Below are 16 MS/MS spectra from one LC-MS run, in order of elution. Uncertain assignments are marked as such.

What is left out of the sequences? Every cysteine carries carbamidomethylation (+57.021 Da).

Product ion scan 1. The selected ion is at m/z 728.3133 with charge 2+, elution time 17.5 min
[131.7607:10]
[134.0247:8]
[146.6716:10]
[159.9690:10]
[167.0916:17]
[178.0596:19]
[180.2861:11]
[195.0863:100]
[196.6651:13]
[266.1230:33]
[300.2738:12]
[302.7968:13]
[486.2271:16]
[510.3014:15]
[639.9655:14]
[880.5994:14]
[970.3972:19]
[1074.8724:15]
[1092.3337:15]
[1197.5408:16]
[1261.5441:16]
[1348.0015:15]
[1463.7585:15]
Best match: GHADGM(ox)VSGAAHTTQ (possible)
Neutral mass: 1454.612 Da
Labelled peaks:
  167.0916 a2
  195.0863 b2
  266.1230 b3
  486.2271 y4
  970.3972 b11
  1197.5408 y13-CH4SO
  1261.5441 y13

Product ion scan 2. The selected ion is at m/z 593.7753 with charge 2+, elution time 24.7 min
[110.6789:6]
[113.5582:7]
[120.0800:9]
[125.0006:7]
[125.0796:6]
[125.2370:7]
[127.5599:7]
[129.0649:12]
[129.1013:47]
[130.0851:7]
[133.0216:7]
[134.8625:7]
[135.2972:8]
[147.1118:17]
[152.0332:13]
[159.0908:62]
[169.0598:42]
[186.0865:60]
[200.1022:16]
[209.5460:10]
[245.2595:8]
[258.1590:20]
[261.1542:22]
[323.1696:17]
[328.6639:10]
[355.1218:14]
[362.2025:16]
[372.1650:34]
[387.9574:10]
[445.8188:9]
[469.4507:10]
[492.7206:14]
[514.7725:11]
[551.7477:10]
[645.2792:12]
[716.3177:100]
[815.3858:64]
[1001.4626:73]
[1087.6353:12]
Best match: GQWVAD(-h2o)DATNK (possible); GQWVADD(-h2o)ATNK (possible)
The peaks do not settle the modification site.
Neutral mass: 1185.536 Da
Labelled peaks for the first candidate:
  129.1013 y1-H2O
  130.0851 y1-NH3
  147.1118 y1
  159.0908 immonium W
  169.0598 b2-NH3
  186.0865 b2
  261.1542 y2
  355.1218 int. AD(-h2o)DA
  362.2025 y3
  372.1650 b3
  492.7206 y9-NH3++
  645.2792 y6
  716.3177 y7
  815.3858 y8
  1001.4626 y9

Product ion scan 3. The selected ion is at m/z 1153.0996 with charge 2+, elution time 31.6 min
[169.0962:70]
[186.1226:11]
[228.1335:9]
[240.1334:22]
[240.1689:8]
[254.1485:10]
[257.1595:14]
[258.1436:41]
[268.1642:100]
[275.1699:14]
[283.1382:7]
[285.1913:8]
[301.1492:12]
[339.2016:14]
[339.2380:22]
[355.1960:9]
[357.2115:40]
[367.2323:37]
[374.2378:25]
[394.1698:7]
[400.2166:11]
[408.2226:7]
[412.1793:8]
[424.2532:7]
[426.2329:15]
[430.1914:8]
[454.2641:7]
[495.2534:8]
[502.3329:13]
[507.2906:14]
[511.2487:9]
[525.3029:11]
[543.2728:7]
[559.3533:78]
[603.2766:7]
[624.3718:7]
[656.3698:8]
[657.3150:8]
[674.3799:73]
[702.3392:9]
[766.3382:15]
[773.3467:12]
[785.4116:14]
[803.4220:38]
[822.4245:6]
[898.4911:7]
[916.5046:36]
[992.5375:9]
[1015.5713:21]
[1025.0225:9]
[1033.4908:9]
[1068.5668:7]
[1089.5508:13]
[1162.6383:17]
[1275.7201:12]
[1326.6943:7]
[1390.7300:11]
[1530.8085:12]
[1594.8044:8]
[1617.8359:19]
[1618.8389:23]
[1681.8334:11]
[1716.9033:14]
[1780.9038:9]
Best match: EKPAVVSGM(ox)DLFVIEN(deam)GKVQK (confident)
Calculated mass: 2304.2035 Da | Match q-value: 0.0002 | Neutral mass: 2304.185 Da | Residues the ladder does not order: E1-K2, G8-D10, Q20-K21
Labelled peaks:
  169.0962 int. PA
  186.1226 int. GK
  228.1335 int. VQ
  240.1334 b2-H2O
  257.1595 y2-H2O
  258.1436 b2
  268.1642 int. PAV
  275.1699 y2
  285.1913 int. GKV
  301.1492 int. N(deam)GK
  355.1960 b3
  357.2115 y3-NH3
  367.2323 int. PAVV
  374.2378 y3
  400.2166 int. N(deam)GKV
  408.2226 b4-H2O
  426.2329 b4
  430.1914 int. EN(deam)GK
  454.2641 int. PAVVS
  502.3329 y4
  507.2906 b5-H2O
  525.3029 b5
  559.3533 y5
  624.3718 b6
  674.3799 y6
  785.4116 y7-H2O
  803.4220 y7
  898.4911 y8-H2O
  916.5046 y8
  1015.5713 y9
  1162.6383 y10
  1275.7201 y11
  1530.8085 y14-CH4SO
  1594.8044 y14
  1617.8359 y15-CH4SO
  1618.8389 y15-CH4SO isotope
  1681.8334 y15
  1716.9033 y16-CH4SO
  1780.9038 y16

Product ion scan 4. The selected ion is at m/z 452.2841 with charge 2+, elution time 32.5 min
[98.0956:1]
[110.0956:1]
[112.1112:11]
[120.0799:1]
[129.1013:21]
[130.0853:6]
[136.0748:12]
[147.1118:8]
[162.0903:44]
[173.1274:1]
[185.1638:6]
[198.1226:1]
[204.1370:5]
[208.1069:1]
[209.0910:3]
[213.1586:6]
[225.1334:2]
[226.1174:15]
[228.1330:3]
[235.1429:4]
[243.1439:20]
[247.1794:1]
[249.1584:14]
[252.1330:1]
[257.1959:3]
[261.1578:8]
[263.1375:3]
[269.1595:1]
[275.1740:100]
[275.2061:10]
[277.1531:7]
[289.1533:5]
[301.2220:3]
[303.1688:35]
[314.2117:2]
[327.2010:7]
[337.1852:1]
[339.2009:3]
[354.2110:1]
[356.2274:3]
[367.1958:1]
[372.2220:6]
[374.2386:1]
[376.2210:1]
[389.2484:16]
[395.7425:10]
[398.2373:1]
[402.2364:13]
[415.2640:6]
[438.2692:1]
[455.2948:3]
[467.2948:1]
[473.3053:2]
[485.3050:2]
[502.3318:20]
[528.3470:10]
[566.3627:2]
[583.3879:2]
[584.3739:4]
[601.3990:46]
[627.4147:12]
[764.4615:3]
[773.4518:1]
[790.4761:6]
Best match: no confident match
Neutral mass: 902.554 Da

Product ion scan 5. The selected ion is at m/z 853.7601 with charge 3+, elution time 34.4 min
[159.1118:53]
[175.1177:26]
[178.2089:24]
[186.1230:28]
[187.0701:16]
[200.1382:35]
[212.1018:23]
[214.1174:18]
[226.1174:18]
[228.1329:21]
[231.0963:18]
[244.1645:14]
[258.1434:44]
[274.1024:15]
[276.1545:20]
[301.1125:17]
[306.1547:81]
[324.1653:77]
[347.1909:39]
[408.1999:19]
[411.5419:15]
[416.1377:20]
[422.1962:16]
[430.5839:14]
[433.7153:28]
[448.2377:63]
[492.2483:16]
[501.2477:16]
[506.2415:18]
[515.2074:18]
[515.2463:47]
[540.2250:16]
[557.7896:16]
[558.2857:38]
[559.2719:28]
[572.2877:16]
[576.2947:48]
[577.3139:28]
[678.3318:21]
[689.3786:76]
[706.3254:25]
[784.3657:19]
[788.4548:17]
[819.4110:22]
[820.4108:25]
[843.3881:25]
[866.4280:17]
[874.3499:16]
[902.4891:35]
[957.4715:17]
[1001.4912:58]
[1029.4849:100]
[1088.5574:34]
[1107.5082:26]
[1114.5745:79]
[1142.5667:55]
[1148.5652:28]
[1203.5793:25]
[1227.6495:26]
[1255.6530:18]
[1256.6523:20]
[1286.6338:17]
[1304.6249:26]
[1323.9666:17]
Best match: SVHPRW(ox)SYILTDGENVIQTAEK (likely)
Neutral mass: 2558.258 Da
Labelled peaks:
  159.1118 a2
  186.1230 int. NV-CO
  187.0701 int. GE
  214.1174 int. NV
  258.1434 y2-H2O
  274.1024 int. TDG
  276.1545 y2
  301.1125 int. GEN
  306.1547 b3-H2O
  324.1653 b3
  347.1909 y3
  416.1377 int. DGEN
  433.7153 b7++
  448.2377 y4
  506.2415 b8-H2O++
  515.2463 b8++
  558.2857 y5-H2O
  559.2719 y5-NH3
  576.2947 y5
  577.3139 b5
  689.3786 y6
  706.3254 int. PRW(ox)SY
  788.4548 y7
  819.4110 int. PRW(ox)SYI
  866.4280 b7
  902.4891 y8
  1001.4912 a8
  1029.4849 b8
  1088.5574 y10
  1114.5745 a9
  1142.5667 b9
  1203.5793 y11
  1227.6495 a10
  1255.6530 b10
  1256.6523 b10 isotope
  1304.6249 y12

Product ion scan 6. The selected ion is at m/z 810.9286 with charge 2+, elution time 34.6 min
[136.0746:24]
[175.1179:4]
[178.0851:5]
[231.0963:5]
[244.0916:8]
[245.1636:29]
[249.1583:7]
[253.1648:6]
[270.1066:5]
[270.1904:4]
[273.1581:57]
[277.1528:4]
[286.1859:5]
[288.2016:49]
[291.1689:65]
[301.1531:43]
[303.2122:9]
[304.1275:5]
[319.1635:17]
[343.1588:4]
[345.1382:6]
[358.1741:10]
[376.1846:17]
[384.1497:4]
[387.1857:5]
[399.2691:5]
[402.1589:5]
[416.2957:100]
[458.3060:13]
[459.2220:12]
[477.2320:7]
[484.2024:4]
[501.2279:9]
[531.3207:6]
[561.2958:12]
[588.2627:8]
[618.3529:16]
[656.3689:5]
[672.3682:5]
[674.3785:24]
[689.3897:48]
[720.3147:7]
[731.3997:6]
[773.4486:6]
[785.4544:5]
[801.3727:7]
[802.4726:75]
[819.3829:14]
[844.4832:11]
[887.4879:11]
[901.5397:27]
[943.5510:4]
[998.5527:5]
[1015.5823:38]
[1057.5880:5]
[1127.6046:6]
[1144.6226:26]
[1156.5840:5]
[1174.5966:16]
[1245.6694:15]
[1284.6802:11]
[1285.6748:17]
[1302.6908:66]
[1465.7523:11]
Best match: (ac)-LYGTENVIASDIRK (likely)
Neutral mass: 1619.843 Da
Labelled peaks:
  136.0746 immonium Y
  231.0963 int. TE
  244.0916 int. EN
  270.1904 int. IR
  286.1859 y2-NH3
  291.1689 a2
  301.1531 b2-H2O
  303.2122 y2
  319.1635 b2
  343.1588 int. ENV
  345.1382 int. TEN
  358.1741 b3-H2O
  376.1846 b3
  387.1857 int. IASD
  399.2691 y3-NH3
  402.1589 int. GTEN
  416.2957 y3
  459.2220 b4-H2O
  477.2320 b4
  531.3207 y4
  588.2627 b5-H2O
  618.3529 y5
  672.3682 y6-NH3
  689.3897 y6
  720.3147 b6
  801.3727 b7-H2O
  802.4726 y7
  819.3829 b7
  901.5397 y8
  998.5527 y9-NH3
  1015.5823 y9
  1127.6046 y10-NH3
  1144.6226 y10
  1245.6694 y11
  1284.6802 y12-H2O
  1285.6748 y12-NH3
  1302.6908 y12
  1465.7523 y13

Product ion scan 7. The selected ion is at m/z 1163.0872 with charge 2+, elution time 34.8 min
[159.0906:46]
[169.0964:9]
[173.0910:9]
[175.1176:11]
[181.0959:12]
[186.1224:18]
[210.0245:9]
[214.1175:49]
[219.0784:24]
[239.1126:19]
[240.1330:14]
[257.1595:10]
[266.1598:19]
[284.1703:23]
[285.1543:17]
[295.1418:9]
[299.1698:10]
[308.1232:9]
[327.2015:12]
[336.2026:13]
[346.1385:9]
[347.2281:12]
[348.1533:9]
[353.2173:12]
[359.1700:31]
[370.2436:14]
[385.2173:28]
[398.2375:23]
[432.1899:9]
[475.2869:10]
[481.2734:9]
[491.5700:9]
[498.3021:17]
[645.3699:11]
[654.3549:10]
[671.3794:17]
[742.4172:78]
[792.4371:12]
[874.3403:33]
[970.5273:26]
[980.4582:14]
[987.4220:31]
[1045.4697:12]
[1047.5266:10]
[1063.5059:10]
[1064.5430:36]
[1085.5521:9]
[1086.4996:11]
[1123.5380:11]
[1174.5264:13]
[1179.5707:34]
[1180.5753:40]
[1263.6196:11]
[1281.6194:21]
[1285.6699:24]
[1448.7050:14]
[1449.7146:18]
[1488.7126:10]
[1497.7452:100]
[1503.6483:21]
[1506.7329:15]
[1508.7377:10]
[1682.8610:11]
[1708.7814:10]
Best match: TAWVNAGKPDLSDLDAPAVTQR (probable)
Calculated mass: 2324.1761 Da | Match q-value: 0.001 | Neutral mass: 2324.160 Da | Residues the ladder does not order: T1-A2, V4-A6, G7-K8, P9-D10, L11-S12, L14-D15, P17-Q21
Labelled peaks:
  159.0906 immonium W
  173.0910 b2
  175.1176 y1
  240.1330 int. APA
  257.1595 int. AGK
  285.1543 int. VNA
  359.1700 b3
  654.3549 y6-NH3
  671.3794 y6
  742.4172 y7
  970.5273 y9
  1085.5521 y10
  1285.6699 y12
  1497.7452 y14
  1682.8610 y16

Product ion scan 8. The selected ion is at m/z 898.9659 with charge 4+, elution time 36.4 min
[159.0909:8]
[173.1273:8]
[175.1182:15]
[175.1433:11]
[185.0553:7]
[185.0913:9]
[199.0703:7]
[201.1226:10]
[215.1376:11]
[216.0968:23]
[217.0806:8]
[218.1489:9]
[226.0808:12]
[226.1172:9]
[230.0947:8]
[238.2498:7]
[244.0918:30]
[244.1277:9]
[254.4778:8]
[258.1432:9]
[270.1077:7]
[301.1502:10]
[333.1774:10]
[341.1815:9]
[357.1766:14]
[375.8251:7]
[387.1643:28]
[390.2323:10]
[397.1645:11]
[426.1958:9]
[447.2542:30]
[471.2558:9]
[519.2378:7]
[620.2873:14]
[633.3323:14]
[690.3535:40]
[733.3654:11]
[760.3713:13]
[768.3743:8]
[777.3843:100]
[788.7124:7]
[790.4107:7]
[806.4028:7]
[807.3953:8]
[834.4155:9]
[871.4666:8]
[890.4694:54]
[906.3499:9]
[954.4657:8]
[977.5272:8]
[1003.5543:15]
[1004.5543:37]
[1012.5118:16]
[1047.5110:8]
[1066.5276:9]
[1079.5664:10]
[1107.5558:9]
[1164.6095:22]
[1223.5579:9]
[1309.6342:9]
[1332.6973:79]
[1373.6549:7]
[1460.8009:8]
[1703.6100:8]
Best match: NEISLTGVGLHTGKEVTM(ox)TFKPAPINNGFTFVR with an M+1 precursor (probable); NEISLTGVGLH(ox)TGKEVTMTFKPAPINNGFTFVR with an M+1 precursor (unlikely)
The peaks do not settle the modification site.
Calculated mass: 3590.8555 Da | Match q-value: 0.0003 | Neutral mass: 3591.834 Da (M+1 peak) | Residues the ladder does not order: N1-E2, S4-L5, T6-G9, L10-F20, P22-A23, P24-I25, N26-V32
Labelled peaks for the first candidate:
  175.1182 y1
  216.0968 a2
  226.0808 b2-H2O
  244.0918 b2
  258.1432 int. TGV
  357.1766 b3
  426.1958 b4-H2O
  871.4666 b9
  954.4657 y8
  1012.5118 y28+++
  1066.5276 b20++
  1164.6095 y10
  1332.6973 y12
  1460.8009 y13

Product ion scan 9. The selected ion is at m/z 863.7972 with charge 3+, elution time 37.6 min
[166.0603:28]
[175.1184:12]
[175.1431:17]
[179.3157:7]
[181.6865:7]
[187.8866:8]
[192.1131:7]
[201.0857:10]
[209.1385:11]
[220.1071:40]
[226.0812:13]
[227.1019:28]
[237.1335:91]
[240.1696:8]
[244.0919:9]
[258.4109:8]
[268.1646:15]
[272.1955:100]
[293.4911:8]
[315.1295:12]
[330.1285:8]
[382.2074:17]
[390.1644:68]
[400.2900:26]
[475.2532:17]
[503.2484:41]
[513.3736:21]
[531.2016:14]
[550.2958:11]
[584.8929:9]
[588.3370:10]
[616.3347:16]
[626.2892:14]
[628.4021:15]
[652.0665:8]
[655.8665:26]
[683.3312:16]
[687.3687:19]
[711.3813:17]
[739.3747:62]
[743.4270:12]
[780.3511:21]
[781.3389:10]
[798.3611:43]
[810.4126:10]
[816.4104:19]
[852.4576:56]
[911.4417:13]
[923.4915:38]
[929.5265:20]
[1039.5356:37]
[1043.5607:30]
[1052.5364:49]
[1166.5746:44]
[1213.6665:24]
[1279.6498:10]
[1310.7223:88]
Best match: no confident match
Neutral mass: 2588.370 Da

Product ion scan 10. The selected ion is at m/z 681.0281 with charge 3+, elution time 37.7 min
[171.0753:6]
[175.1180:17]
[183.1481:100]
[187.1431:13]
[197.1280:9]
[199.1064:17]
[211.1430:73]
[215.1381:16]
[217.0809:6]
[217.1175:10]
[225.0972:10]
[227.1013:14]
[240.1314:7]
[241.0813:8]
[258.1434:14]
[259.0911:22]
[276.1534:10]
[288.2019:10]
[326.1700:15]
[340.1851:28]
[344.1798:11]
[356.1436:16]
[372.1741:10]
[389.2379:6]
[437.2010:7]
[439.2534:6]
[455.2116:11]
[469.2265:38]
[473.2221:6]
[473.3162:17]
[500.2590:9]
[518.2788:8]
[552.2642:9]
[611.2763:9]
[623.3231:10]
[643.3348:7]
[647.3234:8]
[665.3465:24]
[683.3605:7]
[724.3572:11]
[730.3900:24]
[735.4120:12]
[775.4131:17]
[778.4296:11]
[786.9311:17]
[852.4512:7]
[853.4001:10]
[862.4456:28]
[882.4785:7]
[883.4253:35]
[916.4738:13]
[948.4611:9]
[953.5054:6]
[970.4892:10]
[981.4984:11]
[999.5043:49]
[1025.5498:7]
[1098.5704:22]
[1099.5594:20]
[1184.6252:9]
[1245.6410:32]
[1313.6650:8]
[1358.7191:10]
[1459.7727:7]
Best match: (+26)-LAEEITIFVHSKEELEK (probable)
Calculated mass: 2040.0779 Da | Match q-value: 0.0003 | Neutral mass: 2040.062 Da | Residues the ladder does not order: L1-A2, E16-K17
Labelled peaks:
  183.1481 a2
  187.1431 int. IT-CO
  197.1280 int. IT-H2O
  211.1430 b2
  215.1381 int. IT
  225.0972 int. HS
  241.0813 int. EE-H2O
  258.1434 y2-H2O
  259.0911 int. EE
  276.1534 y2
  326.1700 int. EIT-H2O
  340.1851 b3
  344.1798 int. EIT
  372.1741 int. EEI
  389.2379 y3
  469.2265 b4
  473.2221 int. EEIT
  500.2590 y8++
  518.2788 y4
  623.3231 y10++
  647.3234 y5
  665.3465 b6-H2O
  683.3605 b6
  730.3900 y12++
  775.4131 y6
  778.4296 b7-H2O
  786.9311 y13++
  862.4456 y7
  981.4984 y8-H2O
  999.5043 y8
  1098.5704 y9
  1245.6410 y10
  1358.7191 y11
  1459.7727 y12

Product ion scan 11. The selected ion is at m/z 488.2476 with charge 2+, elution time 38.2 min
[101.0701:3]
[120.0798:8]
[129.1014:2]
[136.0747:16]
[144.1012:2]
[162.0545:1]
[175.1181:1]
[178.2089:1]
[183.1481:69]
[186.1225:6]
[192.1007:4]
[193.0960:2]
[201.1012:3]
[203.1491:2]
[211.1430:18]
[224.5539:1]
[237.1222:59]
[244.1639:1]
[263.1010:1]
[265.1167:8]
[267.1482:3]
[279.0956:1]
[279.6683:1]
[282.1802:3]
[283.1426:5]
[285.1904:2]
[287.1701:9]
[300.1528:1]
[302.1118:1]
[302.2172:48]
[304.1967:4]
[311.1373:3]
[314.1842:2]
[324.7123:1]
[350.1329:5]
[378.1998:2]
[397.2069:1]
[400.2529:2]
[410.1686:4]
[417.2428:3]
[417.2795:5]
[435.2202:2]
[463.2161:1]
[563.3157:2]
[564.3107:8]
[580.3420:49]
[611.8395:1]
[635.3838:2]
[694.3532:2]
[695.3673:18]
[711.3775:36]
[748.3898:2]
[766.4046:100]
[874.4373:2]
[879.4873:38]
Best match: TYFFDVR(me2) (probable)
Calculated mass: 974.4862 Da | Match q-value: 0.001 | Neutral mass: 974.481 Da | Residues the ladder does not order: none
Labelled peaks:
  120.0798 immonium F
  136.0747 immonium Y
  186.1225 y1-NH3
  203.1491 y1
  237.1222 a2
  265.1167 b2
  285.1904 y2-NH3
  302.2172 y2
  410.1686 int. FFD
  417.2428 y3
  564.3107 y4
  694.3532 y5-NH3
  711.3775 y5
  874.4373 y6

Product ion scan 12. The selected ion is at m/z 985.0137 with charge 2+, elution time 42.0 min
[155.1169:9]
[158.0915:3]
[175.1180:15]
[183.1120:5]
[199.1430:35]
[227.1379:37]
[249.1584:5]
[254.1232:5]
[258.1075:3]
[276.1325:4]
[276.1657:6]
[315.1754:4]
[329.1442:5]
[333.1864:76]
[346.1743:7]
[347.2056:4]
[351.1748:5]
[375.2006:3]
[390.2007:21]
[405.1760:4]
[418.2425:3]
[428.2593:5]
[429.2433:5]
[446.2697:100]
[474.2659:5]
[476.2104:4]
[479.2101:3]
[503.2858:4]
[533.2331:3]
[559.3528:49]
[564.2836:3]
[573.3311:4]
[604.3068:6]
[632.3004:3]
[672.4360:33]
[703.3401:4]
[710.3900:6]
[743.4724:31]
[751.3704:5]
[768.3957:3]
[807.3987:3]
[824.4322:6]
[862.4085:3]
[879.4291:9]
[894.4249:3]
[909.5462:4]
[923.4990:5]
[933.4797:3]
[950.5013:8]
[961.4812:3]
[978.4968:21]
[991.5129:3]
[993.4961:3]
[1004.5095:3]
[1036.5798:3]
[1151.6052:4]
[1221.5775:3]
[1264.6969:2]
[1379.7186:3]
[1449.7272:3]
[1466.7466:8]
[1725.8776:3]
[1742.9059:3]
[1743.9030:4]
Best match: (+26)-TVYLSDLDIVNHVNNVK (probable)
Calculated mass: 1968.0316 Da | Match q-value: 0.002 | Neutral mass: 1968.013 Da | Residues the ladder does not order: T1-V2, N14-K17
Labelled peaks:
  199.1430 a2
  227.1379 b2
  351.1748 int. VNH
  390.2007 b3
  474.2659 y4
  479.2101 int. YLSD
  503.2858 b4
  573.3311 y5
  710.3900 y6
  807.3987 y7-NH3
  824.4322 y7
  923.4990 y8
  1036.5798 y9
  1151.6052 y10
  1264.6969 y11
  1379.7186 y12
  1449.7272 y13-NH3
  1466.7466 y13
  1725.8776 y15-NH3
  1742.9059 y15
  1743.9030 y15 isotope

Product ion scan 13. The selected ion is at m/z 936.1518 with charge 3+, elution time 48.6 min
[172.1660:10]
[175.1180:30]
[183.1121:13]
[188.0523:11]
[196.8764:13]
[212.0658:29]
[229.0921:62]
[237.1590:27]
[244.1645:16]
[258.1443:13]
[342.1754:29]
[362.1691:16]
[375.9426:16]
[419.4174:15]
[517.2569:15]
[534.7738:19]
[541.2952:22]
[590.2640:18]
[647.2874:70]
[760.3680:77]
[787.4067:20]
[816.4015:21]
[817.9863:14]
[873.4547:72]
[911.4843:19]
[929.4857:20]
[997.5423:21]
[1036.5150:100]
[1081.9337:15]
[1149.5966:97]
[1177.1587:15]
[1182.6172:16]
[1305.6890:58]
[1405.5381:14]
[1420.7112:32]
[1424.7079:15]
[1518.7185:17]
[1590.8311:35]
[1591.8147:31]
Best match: (+26)-VKESASTSISSLGLDGVLYLLGYHDR (probable)
Calculated mass: 2805.4549 Da | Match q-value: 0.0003 | Neutral mass: 2805.434 Da | Residues the ladder does not order: V1-A5, S6-S8, S10-L12, G13-L14, G16-V17, Y23-D25
Labelled peaks:
  175.1180 y1
  183.1121 b3-H2O++
  237.1590 b2-NH3
  258.1443 int. KE
  541.2952 b5
  590.2640 y4
  647.2874 y5
  760.3680 y6
  787.4067 y14-NH3++
  816.4015 b8
  873.4547 y7
  911.4843 b9-H2O
  929.4857 b9
  1036.5150 y8
  1149.5966 y9
  1305.6890 y11
  1420.7112 y12
  1590.8311 y14

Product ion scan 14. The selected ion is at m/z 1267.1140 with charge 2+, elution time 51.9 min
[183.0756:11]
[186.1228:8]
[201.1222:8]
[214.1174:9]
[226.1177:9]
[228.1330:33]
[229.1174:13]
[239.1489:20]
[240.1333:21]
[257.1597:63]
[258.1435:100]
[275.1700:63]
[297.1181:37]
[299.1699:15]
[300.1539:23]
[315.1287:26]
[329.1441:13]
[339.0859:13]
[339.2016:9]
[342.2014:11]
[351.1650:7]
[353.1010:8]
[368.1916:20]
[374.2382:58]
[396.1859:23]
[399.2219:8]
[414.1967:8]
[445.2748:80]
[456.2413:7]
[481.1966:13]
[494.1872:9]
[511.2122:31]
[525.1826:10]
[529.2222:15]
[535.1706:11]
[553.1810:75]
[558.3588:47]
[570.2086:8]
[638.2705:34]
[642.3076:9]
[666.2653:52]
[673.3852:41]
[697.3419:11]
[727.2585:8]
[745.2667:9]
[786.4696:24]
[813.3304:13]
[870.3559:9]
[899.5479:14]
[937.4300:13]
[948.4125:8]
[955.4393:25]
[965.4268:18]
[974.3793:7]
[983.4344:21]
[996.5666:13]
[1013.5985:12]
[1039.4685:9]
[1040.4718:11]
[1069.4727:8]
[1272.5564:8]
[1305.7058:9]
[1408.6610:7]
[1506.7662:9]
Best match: EANVDLFTLSNYENLLDLAVQK, carrying an aluminium ion in place of three protons (+23.958 Da) at an undetermined site (probable)
Neutral mass: 2532.213 Da
Labelled peaks:
  183.0756 b2-H2O
  186.1228 int. NV-CO
  201.1222 int. LS
  214.1174 int. NV
  228.1330 int. NL
  229.1174 int. LD
  257.1597 y2-H2O
  258.1435 y2-NH3
  275.1700 y2
  297.1181 b3-H2O
  299.1699 int. AVQ
  300.1539 int. DLA
  315.1287 b3
  342.2014 int. LLD
  353.1010 int. NVD(al)
  374.2382 y3
  396.1859 b4-H2O
  399.2219 int. DLAV
  414.1967 b4
  445.2748 y4
  456.2413 int. NLLD
  494.1872 int. SNYE
  525.1826 a5
  535.1706 b5-H2O
  553.1810 b5
  558.3588 y5
  638.2705 a6
  666.2653 b6
  673.3852 y6
  786.4696 y7
  813.3304 b7
  899.5479 y8
  996.5666 y9-NH3
  1013.5985 y9
  1305.7058 y11
  1506.7662 y13

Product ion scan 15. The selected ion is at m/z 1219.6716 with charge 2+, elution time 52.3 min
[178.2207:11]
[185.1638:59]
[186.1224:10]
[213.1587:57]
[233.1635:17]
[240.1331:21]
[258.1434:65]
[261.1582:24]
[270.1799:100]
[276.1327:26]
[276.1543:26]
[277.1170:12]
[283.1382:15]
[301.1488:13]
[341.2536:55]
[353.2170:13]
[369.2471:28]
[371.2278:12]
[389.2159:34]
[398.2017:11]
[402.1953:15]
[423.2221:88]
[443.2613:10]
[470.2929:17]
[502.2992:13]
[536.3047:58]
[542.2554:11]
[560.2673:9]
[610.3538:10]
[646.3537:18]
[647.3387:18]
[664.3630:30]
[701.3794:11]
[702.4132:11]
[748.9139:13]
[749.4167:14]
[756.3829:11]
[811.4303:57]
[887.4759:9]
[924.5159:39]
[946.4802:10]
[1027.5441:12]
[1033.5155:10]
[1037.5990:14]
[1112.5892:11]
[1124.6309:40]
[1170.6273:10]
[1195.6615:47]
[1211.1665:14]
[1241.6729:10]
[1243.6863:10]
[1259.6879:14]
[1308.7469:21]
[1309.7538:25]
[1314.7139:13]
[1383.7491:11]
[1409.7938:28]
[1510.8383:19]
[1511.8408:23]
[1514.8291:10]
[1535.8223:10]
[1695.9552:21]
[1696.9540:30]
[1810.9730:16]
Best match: LVGVTGTN(deam)GKTTIASLLFQLFEK (probable)
Calculated mass: 2437.3468 Da | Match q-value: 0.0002 | Neutral mass: 2437.329 Da | Residues the ladder does not order: L1-V2, G6-T7, G9-K10, E22-K23
Labelled peaks:
  185.1638 a2
  186.1224 int. GK
  213.1587 b2
  233.1635 int. LF-CO
  258.1434 y2-H2O
  261.1582 int. LF
  270.1799 b3
  276.1327 int. FQ
  276.1543 y2
  277.1170 int. FE
  301.1488 int. N(deam)GK
  341.2536 a4
  369.2471 b4
  389.2159 int. LFQ
  402.1953 int. TN(deam)GK
  423.2221 y3
  470.2929 b5
  502.2992 int. LLFQ
  536.3047 y4
  610.3538 b7-H2O
  646.3537 y5-H2O
  647.3387 y5-NH3
  664.3630 y5
  701.3794 b15++
  748.9139 b16-H2O++
  749.4167 b16-NH3++
  811.4303 y6
  924.5159 y7
  1037.5990 y8
  1112.5892 b12-H2O
  1124.6309 y9
  1195.6615 y10
  1211.1665 parent-NH3++
  1243.6863 b13
  1308.7469 y11
  1309.7538 y11 isotope
  1314.7139 b14
  1383.7491 b15-H2O
  1409.7938 y12
  1510.8383 y13
  1511.8408 y13 isotope
  1514.8291 b16
  1695.9552 y15
  1696.9540 y15 isotope
  1810.9730 y16

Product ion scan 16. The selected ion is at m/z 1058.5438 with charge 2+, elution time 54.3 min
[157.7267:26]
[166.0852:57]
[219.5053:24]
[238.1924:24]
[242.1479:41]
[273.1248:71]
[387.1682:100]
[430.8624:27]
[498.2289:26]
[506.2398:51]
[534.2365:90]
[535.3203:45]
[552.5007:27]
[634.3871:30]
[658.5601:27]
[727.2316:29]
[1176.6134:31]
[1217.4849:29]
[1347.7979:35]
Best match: (ac)-VMNFAYGM(ox)GAAVVIVGALFK (possible)
Neutral mass: 2115.073 Da
Labelled peaks:
  242.1479 int. AAV
  273.1248 b2
  387.1682 b3
  506.2398 a4
  534.2365 b4
  535.3203 y5
  634.3871 y6

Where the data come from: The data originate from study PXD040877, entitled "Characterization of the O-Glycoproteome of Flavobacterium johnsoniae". organism=Flavobacterium johnsoniae UW101. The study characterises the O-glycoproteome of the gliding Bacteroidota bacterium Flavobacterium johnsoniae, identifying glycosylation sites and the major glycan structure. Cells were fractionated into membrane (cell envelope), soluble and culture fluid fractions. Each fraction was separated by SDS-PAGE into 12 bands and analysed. The protease here was trypsin. These spectra were measured on Orbitrap Fusion Lumos.